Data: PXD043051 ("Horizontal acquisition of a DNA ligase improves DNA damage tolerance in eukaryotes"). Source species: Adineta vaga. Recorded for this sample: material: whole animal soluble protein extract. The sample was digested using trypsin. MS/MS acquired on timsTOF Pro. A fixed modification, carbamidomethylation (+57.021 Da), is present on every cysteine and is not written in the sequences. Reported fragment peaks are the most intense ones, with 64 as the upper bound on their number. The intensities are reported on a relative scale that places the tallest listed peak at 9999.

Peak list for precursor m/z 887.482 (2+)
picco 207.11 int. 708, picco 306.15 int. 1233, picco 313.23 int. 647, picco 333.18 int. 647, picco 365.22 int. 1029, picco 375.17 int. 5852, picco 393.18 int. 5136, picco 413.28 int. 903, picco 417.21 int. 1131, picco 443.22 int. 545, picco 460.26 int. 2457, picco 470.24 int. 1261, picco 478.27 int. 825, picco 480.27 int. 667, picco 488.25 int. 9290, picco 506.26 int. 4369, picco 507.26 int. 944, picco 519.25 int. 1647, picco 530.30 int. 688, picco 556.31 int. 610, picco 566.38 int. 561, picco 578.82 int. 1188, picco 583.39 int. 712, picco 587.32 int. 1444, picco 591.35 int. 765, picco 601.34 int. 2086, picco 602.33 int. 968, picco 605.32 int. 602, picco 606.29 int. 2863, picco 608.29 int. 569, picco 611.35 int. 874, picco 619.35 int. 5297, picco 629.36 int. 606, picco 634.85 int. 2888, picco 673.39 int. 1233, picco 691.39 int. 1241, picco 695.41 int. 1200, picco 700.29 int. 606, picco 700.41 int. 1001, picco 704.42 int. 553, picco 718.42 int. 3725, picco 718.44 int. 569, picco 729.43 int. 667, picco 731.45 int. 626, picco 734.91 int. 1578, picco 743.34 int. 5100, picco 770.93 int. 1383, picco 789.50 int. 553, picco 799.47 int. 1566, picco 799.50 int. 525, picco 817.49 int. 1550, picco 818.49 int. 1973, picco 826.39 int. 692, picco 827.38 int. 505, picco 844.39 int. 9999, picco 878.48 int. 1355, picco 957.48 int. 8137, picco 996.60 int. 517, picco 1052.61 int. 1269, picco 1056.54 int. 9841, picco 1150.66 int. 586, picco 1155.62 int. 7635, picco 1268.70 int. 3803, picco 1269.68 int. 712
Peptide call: SFASIIVVLTHSGESAR, probability 99%
Monoisotopic mass: 1772.9421 Da; Bond coverage: 10 of 16
Identified fragments: y8 = 844.39, y10 = 1056.54, b5-H2O = 488.25, y9 = 957.48, y11 = 1155.62, b4-H2O = 375.17, b6 = 619.35, b4 = 393.18, y7 = 743.34, b5 = 506.26, y12 = 1268.70, b7 = 718.42, y12^2 = 634.85, y6 = 606.29, b6-H2O = 601.34, y5 = 519.25, y14^2 = 734.91, b8-H2O = 799.47, b8 = 817.49, p-H2O^2 = 878.48, y9-H2O^2 = 470.24, y13^2 = 691.39, b3 = 306.15, b7-H2O = 700.41, internal-SIIV = 413.28, a6 = 591.35, a2 = 207.11, b11-H2O = 1150.66